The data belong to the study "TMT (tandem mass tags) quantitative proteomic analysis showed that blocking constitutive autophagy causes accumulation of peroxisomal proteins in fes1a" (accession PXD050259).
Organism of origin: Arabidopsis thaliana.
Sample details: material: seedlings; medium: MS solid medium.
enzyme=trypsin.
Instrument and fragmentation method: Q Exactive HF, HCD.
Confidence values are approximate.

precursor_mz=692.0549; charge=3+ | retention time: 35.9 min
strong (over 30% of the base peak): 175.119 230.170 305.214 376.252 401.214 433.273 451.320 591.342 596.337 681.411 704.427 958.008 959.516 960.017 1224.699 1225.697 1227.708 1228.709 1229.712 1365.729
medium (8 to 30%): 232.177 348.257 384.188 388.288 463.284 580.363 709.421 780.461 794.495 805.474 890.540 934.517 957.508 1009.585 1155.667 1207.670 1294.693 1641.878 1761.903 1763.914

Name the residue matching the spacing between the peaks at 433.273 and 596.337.
With a residue mass of 163.063, tyrosine (Y) matches the gap of 163.064.

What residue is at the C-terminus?
The residue is arginine (R).

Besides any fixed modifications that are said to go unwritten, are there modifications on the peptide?
Yes. Modification list: a TMTpro tag on the N-terminus and a TMTpro tag on K10.

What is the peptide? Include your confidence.
[+304.2071]-QYLASTSEGK[+304.2071]PER 0.99

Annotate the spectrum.
y1+: 175.119
tag ion: 305.214
y3-NH3+: 384.188
y3+: 401.214
b1+: 433.273
b2+: 596.337
b3+: 709.421
b4+: 780.461
y5+: 890.540
y8+: 1207.670
y9+: 1294.693
y10+: 1365.729
y12+: 1641.878
Probably co-isolated: [+304.2071]-ASQLTEK[+304.2071]/2 at m/z 692.92, with y1+ 451.320, b2+ 463.284, y2+ 580.363, b3+ 591.342, y3+ 681.411, b4+ 704.427, y4+ 794.495, b5+ 805.474, b6+ 934.517, y6+ 1009.585